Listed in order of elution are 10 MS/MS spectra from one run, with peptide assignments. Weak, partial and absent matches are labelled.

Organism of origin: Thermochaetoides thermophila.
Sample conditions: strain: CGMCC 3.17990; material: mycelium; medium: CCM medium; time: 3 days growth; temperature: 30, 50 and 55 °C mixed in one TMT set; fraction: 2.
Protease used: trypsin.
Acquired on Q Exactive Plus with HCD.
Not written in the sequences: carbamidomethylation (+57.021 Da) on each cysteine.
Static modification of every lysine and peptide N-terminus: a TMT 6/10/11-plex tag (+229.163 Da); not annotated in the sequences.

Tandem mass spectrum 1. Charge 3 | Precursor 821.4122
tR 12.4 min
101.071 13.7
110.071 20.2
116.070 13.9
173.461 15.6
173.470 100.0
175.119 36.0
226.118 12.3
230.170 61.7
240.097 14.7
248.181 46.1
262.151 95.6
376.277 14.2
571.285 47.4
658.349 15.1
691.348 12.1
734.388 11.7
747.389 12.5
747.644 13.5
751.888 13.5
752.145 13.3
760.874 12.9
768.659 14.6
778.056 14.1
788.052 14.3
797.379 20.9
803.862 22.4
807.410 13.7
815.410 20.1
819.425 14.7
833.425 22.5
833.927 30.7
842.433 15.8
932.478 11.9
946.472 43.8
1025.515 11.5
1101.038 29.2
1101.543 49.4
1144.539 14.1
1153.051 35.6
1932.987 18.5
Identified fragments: 175.12 is y_1; 262.15 is y_2; 571.29 is y_5; 797.38 is y_7; 691.35 is b_5; 833.43 is b_13^2; 946.47 is b_15^2; 1101.04 is b_18^2; 833.93 is y_14-18^2; 815.41 is p-18^3; 101.07 is imm Q; 230.17 is tag ion; 1101.54 is b_18^2 13C
Assignment: SSSEASSGNSQGKPEPPDSR (very likely, 85%)

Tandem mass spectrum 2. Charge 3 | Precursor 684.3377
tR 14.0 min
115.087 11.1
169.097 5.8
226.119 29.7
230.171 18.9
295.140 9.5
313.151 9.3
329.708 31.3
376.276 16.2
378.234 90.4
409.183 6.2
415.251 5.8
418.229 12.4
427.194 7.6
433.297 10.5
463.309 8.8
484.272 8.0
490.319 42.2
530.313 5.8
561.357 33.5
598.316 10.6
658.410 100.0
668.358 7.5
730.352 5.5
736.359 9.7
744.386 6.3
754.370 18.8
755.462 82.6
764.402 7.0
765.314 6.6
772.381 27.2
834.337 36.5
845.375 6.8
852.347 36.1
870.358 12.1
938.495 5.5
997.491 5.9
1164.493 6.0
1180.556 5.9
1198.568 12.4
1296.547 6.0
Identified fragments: 376.28 is y_1; 433.30 is y_2; 490.32 is y_3; 561.36 is y_4; 658.41 is y_5; 329.71 is y_5^2; 755.46 is y_6; 378.23 is y_6^2; 415.25 is b_2; 870.36 is b_6; 1296.55 is b_10; 484.27 is b_3-98; 598.32 is b_4-98; 765.31 is b_5-18; 772.38 is b_6-98; 852.35 is b_6-18; 997.49 is b_8-98; 1164.49 is b_9-18; 1198.57 is b_10-98; 169.10 is internal PA; 226.12 is internal PQ; 295.14 is internal SPQ-18; 313.15 is internal SPQ; 427.19 is internal PQSN; 230.17 is tag ion
Assignment: ANS(ph)NSSPQSNPPAGGK (very likely, 95%)

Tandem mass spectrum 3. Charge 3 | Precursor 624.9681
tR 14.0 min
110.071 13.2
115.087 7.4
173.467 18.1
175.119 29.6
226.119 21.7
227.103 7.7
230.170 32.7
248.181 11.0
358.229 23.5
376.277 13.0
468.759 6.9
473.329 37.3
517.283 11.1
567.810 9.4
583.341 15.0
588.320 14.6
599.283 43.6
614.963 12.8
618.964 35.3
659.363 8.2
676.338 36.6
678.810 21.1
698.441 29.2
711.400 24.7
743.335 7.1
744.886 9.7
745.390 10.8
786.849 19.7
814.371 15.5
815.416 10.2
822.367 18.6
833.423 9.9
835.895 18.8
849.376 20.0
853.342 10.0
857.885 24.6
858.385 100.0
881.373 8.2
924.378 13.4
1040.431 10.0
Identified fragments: 175.12 is y_1; 676.34 is y_7; 678.81 is y_15^2; 743.34 is y_16^2; 786.85 is y_17^2; 517.28 is b_3; 588.32 is b_4; 659.36 is b_5; 833.42 is b_7; 853.34 is y_9-17; 924.38 is y_10-17; 815.42 is b_7-18; 618.96 is p-18^3; 230.17 is tag ion
Assignment: ASEAASSVAGDQSASGAR + a sodium ion in place of a proton (+21.982 Da) (site open) (toss-up, 40%)

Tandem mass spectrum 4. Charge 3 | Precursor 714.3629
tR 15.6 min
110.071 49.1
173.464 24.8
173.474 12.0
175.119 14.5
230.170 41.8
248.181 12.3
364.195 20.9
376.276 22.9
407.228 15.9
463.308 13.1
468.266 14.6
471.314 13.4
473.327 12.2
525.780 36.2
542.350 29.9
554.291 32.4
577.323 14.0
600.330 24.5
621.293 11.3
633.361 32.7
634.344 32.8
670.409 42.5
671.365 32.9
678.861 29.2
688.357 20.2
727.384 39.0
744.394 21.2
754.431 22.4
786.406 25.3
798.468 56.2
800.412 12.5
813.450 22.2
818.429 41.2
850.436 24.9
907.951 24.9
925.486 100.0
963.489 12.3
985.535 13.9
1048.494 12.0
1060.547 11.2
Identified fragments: 175.12 is y_1; 621.29 is y_6; 600.33 is b_5; 671.37 is b_6; 230.17 is tag ion
Assignment: GAGANAVGGAASSGM(ox)LNSTSGR at M+3 (toss-up, 60%)

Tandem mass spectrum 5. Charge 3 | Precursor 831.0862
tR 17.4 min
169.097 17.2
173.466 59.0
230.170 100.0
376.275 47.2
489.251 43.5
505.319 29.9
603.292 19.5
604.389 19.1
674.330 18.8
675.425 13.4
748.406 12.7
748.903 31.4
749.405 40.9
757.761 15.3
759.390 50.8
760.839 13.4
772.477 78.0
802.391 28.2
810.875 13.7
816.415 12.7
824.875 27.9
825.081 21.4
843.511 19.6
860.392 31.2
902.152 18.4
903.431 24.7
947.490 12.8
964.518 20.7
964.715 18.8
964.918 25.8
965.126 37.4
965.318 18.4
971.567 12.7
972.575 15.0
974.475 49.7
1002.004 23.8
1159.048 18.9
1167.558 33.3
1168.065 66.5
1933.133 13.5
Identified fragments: 376.28 is y_1; 505.32 is y_2; 604.39 is y_3; 675.43 is y_4; 772.48 is y_5; 843.51 is y_6; 971.57 is y_8; 759.39 is y_13^2; 1002.00 is y_18^2; 489.25 is b_3; 603.29 is b_4; 674.33 is b_5; 802.39 is b_6; 903.43 is b_7; 974.48 is b_8; 825.08 is p-18^3; 169.10 is internal AP; 230.17 is tag ion; 972.58 is y_8 13C
Assignment: SGDNAQTAPPSNEGAAPAVEK, carrying a sodium ion in place of a proton (+21.982 Da) at an undetermined site (very likely, 90%)

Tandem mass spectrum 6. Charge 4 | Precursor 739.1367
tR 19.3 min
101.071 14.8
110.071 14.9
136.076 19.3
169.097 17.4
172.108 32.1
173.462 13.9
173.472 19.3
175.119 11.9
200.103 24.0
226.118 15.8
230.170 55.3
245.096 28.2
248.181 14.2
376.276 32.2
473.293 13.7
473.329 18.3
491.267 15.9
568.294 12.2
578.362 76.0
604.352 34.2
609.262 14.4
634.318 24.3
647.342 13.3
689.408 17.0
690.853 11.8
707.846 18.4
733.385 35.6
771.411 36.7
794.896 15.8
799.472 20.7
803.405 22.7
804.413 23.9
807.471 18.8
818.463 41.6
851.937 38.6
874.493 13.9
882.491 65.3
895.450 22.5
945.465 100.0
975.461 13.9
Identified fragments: 175.12 is y_1; 634.32 is y_6; 733.39 is y_7; 945.47 is y_9; 491.27 is b_3; 604.35 is b_4; 578.36 is b_7^2; 818.46 is b_13^2; 882.49 is b_14^2; 101.07 is imm Q; 230.17 is tag ion
Assignment: SSSLPPKPPGGGDQPM(ox)PDVGATETR at M+1 (very likely, 90%)

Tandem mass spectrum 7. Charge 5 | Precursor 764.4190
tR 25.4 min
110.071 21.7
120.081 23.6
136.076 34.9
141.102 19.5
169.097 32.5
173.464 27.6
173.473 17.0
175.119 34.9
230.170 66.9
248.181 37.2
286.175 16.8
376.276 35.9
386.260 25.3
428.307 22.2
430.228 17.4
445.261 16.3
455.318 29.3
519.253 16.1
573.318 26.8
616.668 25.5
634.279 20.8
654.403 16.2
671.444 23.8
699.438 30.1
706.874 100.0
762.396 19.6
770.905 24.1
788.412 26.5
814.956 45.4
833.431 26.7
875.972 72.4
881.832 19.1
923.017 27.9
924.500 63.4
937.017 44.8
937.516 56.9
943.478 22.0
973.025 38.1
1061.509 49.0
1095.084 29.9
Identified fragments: 175.12 is y_1; 833.43 is y_8; 706.87 is y_13^2; 770.91 is y_14^2; 875.97 is y_16^2; 924.50 is y_17^2; 616.67 is y_17^3; 973.03 is y_18^2; 1095.08 is y_20^2; 881.83 is y_22^3; 445.26 is b_2; 573.32 is b_3; 788.41 is b_5; 1061.51 is b_8; 814.96 is b_11^2; 937.02 is b_13^2; 762.40 is y_14-17^2; 141.10 is internal PA-28; 169.10 is internal PA; 455.32 is internal PK; 699.44 is internal PKPF; 120.08 is imm F; 230.17 is tag ion; 937.52 is b_13^2 13C
Assignment: SQQSQASDLPKPFPPPIQPTPQRPASNFAAR at M+1 (very likely, 90%)

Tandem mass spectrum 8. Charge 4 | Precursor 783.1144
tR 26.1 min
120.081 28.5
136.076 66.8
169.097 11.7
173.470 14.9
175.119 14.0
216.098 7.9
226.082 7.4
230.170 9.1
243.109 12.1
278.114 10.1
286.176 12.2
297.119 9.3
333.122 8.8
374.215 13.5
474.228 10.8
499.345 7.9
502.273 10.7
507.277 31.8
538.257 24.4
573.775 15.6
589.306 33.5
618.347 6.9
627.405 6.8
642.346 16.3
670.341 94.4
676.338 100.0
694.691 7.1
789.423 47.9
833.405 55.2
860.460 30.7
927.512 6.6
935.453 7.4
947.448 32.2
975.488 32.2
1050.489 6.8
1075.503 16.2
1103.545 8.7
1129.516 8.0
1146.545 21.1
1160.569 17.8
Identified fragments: 175.12 is y_1; 374.22 is y_3; 502.27 is y_4; 589.31 is y_5; 676.34 is y_6; 789.42 is y_7; 860.46 is y_8; 975.49 is y_9; 1103.55 is y_10; 1160.57 is y_11; 507.28 is b_2; 670.34 is b_3; 833.41 is b_4; 947.45 is b_5; 1075.50 is b_6; 1146.55 is b_7; 1129.52 is b_7-17; 642.35 is a_3; 216.10 is internal SQ; 243.11 is internal NQ; 278.11 is internal NY; 333.12 is internal QGM(ox); 120.08 is imm F; 136.08 is imm Y; 230.17 is tag ion
Assignment: YNYYNQAFSQQGM(ox)QGQDALSSQAQR at M+1 (very likely, 95%)

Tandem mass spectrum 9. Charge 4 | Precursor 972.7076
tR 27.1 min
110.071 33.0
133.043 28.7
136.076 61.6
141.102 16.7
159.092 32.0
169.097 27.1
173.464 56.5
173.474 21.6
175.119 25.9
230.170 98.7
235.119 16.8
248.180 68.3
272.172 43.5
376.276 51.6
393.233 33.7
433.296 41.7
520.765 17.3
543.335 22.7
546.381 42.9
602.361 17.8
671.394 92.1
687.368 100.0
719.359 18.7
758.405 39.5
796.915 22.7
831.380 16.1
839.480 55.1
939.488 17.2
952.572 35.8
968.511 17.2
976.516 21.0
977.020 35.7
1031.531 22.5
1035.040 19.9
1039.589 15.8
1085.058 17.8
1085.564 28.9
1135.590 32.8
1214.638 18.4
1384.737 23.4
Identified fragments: 376.28 is y_1; 433.30 is y_2; 546.38 is y_3; 976.52 is y_17^2; 393.23 is b_1; 719.36 is b_5; 939.49 is y_16-17^2; 110.07 is imm H; 133.04 is imm C(cam); 136.08 is imm Y; 159.09 is imm W; 230.17 is tag ion; 977.02 is y_17^2 13C
Assignment: YPGGN(deam)YTECCWTTNGTGQFRPGDAANPHIGK at M+2 (toss-up, 50%); alternatively YPGGNYTECCWTTN(deam)GTGQFRPGDAANPHIGK at M+2 (long shot, 10%)

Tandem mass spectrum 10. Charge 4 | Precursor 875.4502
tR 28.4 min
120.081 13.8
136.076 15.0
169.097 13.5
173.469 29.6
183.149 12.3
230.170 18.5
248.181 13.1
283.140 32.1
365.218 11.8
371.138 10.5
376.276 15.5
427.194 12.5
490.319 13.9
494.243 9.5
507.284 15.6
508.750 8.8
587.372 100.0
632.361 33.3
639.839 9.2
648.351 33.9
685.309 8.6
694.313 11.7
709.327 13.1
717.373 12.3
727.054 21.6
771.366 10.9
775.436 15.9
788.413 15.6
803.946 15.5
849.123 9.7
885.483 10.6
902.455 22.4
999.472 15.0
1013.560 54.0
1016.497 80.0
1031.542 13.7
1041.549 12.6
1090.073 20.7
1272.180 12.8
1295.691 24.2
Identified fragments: 376.28 is y_1; 490.32 is y_3; 587.37 is y_4; 1013.56 is y_8; 507.28 is y_8^2; 1295.69 is y_11; 648.35 is y_11^2; 717.37 is b_5; 788.41 is b_6; 902.46 is b_7; 1016.50 is b_8; 639.84 is y_11-17^2; 999.47 is b_8-17; 283.14 is internal PGQ; 365.22 is internal PIPG; 427.19 is internal QPSN; 120.08 is imm F; 230.17 is tag ion
Assignment: ASNTNANNPM(ox)GSLGAAAGFPIPGQPSNQPGGK at M+2 (very likely, 90%)